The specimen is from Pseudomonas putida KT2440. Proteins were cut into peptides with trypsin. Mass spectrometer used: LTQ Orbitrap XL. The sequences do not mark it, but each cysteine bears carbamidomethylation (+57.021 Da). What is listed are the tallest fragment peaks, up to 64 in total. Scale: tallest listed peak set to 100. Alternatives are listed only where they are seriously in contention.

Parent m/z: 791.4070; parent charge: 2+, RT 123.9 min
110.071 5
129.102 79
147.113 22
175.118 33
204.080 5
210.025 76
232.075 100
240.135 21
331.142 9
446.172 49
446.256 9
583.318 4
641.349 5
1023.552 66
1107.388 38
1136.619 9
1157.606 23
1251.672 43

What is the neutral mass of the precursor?
It is 1580.799 Da, since (m/z − 1.00728) × 2 gives that value.

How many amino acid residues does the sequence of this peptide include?
14 amino acid residues.

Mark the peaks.
147.113 [y1 +K] | 446.256 [y4 +AVE] | 583.318 [y5 +H] | 1023.552 [y9] | 1251.672 [y11 +DI] | 232.075 [b2 +AC] | 331.142 [b3 +V] | 446.172 [b4 +D] | 129.102 [y1-H2O] | 204.080 [a2] | 110.071 [imm. H]

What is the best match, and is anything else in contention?
ACVDIAQQLHAVEK - 99%